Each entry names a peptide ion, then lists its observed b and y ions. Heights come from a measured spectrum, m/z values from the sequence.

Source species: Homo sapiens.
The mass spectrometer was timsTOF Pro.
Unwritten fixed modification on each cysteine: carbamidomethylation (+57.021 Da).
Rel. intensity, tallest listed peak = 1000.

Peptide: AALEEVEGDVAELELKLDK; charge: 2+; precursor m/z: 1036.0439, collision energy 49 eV
1329.726  299 <y12>
914.410  559 <b9>
745.445  1000 <y6>
742.362  390 <b7>
616.403  779 <y5>
613.319  559 <b6>
514.251  740 <b5>
385.208  299 <b4>

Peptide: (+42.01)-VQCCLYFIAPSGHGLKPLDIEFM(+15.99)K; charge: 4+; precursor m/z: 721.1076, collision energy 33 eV
1306.708  293 <y11>
1156.582  293 <b20++>
1146.609  593 <y20++>
1126.506  173 <b8>
1090.066  353 <y19++>
1013.422  347 <b7>
1008.535  367 <y18++>
1008.507  460 <y8>
935.001  353 <y17++>
911.454  67 <y7>
878.459  420 <y16++>
873.411  393 <b15++>
866.354  460 <b6>
842.940  1000 <y15++>
798.370  533 <y6>
794.414  360 <y14++>
750.898  747 <y13++>
722.387  673 <y12++>
703.290  347 <b5>
683.343  287 <y5>
590.206  507 <b4>
570.259  626 <y4>
504.757  747 <y8++>
456.231  500 <y7++>
441.217  300 <y3>
430.175  413 <b3>
294.148  413 <y2>
270.145  400 <b2>

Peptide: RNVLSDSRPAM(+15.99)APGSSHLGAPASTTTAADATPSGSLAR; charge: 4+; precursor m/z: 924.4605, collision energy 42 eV
1239.611  610 <b25++>
1217.612  545 <y13>
1116.564  156 <y12>
1045.527  545 <y11>
1011.003  896 <b20++>
975.484  364 <b19++>
974.490  130 <y10>
946.973  597 <b18++>
928.496  364 <b8>
859.463  624 <y9>
821.902  559 <b16++>
788.426  597 <y8>
687.378  649 <y7>
685.363  571 <b6>
657.833  584 <b12++>
590.326  559 <y6>
446.272  1000 <y4>

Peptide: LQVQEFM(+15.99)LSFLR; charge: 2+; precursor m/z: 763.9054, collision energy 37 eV
1285.661  156 <y10>
1186.593  352 <y9>
1092.539  363 <b9>
1058.534  251 <y8>
1005.507  129 <b8>
929.491  357 <y7>
892.423  313 <b7>
782.423  268 <y6>
745.388  352 <b6>
635.388  643 <y5>
598.320  643 <b5>
522.303  1000 <y4>
469.277  335 <b4>
435.271  313 <y3>
341.218  302 <b3>
242.150  553 <b2>

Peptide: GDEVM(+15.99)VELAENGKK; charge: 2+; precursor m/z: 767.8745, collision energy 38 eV
1134.582  239 <y10>
987.547  415 <y9>
960.434  375 <b9>
889.397  483 <b8>
888.479  386 <y8>
776.313  284 <b7>
759.436  165 <y7>
647.271  534 <b6>
646.352  256 <y6>
575.315  1000 <y5>
548.202  557 <b5>
446.272  358 <y4>
401.167  267 <b4>
302.098  756 <b3>
275.208  256 <y2>

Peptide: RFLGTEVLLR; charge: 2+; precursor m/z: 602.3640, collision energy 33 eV
1047.620  177 <y9>
1029.609  239 <b9>
916.525  1000 <b8>
900.551  469 <y8>
803.441  682 <b7>
787.467  496 <y7>
704.373  637 <b6>
575.330  442 <b5>
500.355  805 <y4>
417.261  195 <b3>
401.287  195 <y3>
304.177  469 <b2>

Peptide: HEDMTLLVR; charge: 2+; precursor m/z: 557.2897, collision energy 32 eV
976.513  903 <y8>
939.460  114 <b8>
847.471  1000 <y7>
840.392  162 <b7>
732.444  957 <y6>
727.308  449 <b6>
614.224  411 <b5>
601.403  265 <y5>
513.176  265 <b4>
500.355  335 <y4>
387.271  530 <y3>
382.136  389 <b3>
274.187  330 <y2>
267.109  297 <b2>

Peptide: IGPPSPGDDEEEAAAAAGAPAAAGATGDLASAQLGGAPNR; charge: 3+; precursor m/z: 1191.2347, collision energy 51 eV
1635.713  180 <b18>
1578.692  98 <b17>
1555.782  376 <y17>
1507.655  466 <b16>
1498.761  90 <y16>
1436.618  361 <b15>
1427.724  83 <y15>
1365.580  459 <b14>
1326.676  384 <y14>
1294.543  353 <b13>
1269.655  173 <y13>
1223.506  459 <b12>
1154.628  203 <y12>
1068.543  729 <y25++>
1041.544  301 <y11>
1033.025  805 <y24++>
997.506  669 <y23++>
970.506  384 <y10>
933.477  481 <y21++>
883.474  98 <y9>
849.432  150 <y19++>
836.378  534 <b9>
813.913  413 <y18++>
812.437  346 <y8>
778.395  429 <y17++>
749.884  323 <y16++>
721.352  571 <b8>
714.365  413 <y15++>
684.379  353 <y7>
571.295  602 <y6>
514.273  519 <y5>
457.252  1000 <y4>
452.250  481 <b5>
386.215  534 <y3>
289.162  519 <y2>

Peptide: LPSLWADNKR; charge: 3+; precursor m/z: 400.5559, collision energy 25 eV
989.516  395 <y8>
789.400  1000 <y6>
603.321  570 <y5>
532.284  96 <y4>
417.257  307 <y3>
298.176  395 <b3>

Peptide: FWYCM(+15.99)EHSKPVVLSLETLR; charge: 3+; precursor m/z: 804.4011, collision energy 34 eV
1341.810  262 <y12>
1132.564  534 <y18++>
1126.683  505 <y10>
1062.500  748 <b17++>
1039.524  602 <y17++>
1029.630  456 <y9>
957.992  806 <y16++>
933.327  466 <b6>
930.562  485 <y8>
890.913  379 <b14++>
847.397  650 <b13++>
831.493  1000 <y7>
804.459  311 <y14++>
790.855  495 <b12++>
741.321  262 <b11++>
739.938  767 <y13++>
718.409  767 <y6>
691.786  835 <b10++>
643.260  728 <b9++>
631.377  699 <y5>
627.893  583 <y11++>
563.845  806 <y10++>
518.293  573 <y4>
497.218  243 <b3>
416.250  146 <y7++>
334.155  932 <b2>

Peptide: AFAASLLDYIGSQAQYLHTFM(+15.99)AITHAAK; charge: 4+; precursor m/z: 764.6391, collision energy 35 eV
1243.625  323 <y11>
1134.068  449 <y20++>
1122.583  500 <b11>
1106.566  95 <y10>
1052.536  348 <y19++>
995.994  652 <y18++>
975.491  297 <b18++>
967.483  500 <y17++>
952.477  342 <b9>
923.967  424 <y16++>
859.938  203 <y15++>
858.450  335 <y8>
824.419  354 <y14++>
789.414  316 <b8>
760.390  146 <y13++>
711.415  677 <y7>
674.387  222 <b7>
622.316  633 <y11++>
561.303  367 <b6>
527.294  63 <y5>
448.219  279 <b5>
426.246  310 <y4>
361.187  424 <b4>
290.150  443 <b3>
289.187  487 <y3>
219.113  1000 <b2>